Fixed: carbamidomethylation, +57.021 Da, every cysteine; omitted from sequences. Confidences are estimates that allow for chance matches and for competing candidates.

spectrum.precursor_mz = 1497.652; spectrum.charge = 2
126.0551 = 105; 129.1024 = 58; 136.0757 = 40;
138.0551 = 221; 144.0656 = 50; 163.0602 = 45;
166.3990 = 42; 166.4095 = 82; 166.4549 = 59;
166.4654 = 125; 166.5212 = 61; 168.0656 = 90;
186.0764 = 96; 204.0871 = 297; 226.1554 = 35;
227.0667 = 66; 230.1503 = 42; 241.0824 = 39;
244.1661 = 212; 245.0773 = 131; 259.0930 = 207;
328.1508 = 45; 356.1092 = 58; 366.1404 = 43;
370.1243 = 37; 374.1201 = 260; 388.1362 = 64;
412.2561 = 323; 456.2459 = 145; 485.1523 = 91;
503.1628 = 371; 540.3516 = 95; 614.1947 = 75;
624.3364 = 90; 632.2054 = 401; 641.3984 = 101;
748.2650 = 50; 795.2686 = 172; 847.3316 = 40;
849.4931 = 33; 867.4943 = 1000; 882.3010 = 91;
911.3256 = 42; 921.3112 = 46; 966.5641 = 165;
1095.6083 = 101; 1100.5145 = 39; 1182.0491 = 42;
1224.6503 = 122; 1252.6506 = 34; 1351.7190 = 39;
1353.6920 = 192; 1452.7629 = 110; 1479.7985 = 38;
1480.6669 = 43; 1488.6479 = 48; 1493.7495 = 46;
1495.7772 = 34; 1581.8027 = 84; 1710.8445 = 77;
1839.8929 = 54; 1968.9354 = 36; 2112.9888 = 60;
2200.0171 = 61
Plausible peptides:
- [Acetyl]-SDEEEYSGSEEEEVEEEVPETKPAPK	0.99
Monoisotopic mass: 2993.2673 Da
Bond coverage: 20 of 25
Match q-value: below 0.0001
Source protein: Troponin T (692913, Q2F5V0)
Protein positions: 2-27
Peak identities:
126.0551 = 105 [none]; 129.1024 = 58 [y1-H2O]; 136.0757 = 40 [immonium Y];
138.0551 = 221 [none]; 144.0656 = 50 [none]; 163.0602 = 45 [none];
166.3990 = 42 [none]; 166.4095 = 82 [none]; 166.4549 = 59 [none];
166.4654 = 125 [none]; 166.5212 = 61 [none]; 168.0656 = 90 [none];
186.0764 = 96 [none]; 204.0871 = 297 [none]; 226.1554 = 35 [y2-H2O];
227.0667 = 66 [b2-H2O]; 230.1503 = 42 [int(TK)]; 241.0824 = 39 [int(EE-H2O)];
244.1661 = 212 [y2]; 245.0773 = 131 [b2]; 259.0930 = 207 [int(EE)];
328.1508 = 45 [int(PET)]; 356.1092 = 58 [b3-H2O]; 366.1404 = 43 [none];
370.1243 = 37 [int(EEE-H2O)]; 374.1201 = 260 [b3]; 388.1362 = 64 [int(EEE)];
412.2561 = 323 [y4]; 456.2459 = 145 [int(PETK)]; 485.1523 = 91 [b4-H2O];
503.1628 = 371 [b4]; 540.3516 = 95 [y5]; 614.1947 = 75 [b5-H2O];
624.3364 = 90 [int(PETKPA)]; 632.2054 = 401 [b5]; 641.3984 = 101 [y6];
748.2650 = 50 [none]; 795.2686 = 172 [b6]; 847.3316 = 40 [none];
849.4931 = 33 [none]; 867.4943 = 1000 [y8]; 882.3010 = 91 [b7];
911.3256 = 42 [none]; 921.3112 = 46 [b8-H2O]; 966.5641 = 165 [y9];
1095.6083 = 101 [y10]; 1100.5145 = 39 [y20(2+)]; 1182.0491 = 42 [y21(2+)];
1224.6503 = 122 [y11]; 1252.6506 = 34 [none]; 1351.7190 = 39 [none];
1353.6920 = 192 [y12]; 1452.7629 = 110 [y13]; 1479.7985 = 38 [none];
1480.6669 = 43 [none]; 1488.6479 = 48 [precursor-H2O(2+)]; 1493.7495 = 46 [none];
1495.7772 = 34 [none]; 1581.8027 = 84 [y14]; 1710.8445 = 77 [y15];
1839.8929 = 54 [y16]; 1968.9354 = 36 [y17]; 2112.9888 = 60 [y19];
2200.0171 = 61 [y20]

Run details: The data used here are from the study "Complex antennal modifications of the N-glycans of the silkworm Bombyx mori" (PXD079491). Sample from Bombyx mori. Silkworm proteins, HILIC-enriched and trypsin-digested in solution (or gel bands in-gel digested), run on an Ultimate 3000 nano-HPLC with PepMap precolumn and a Q Exactive HF by LC-MS/MS. Sample conditions: extract: HILIC glycopeptide enrichment, trypsin in-solution digest. enzyme=trypsin. Instrument: Q Exactive HF; fragmentation: HCD.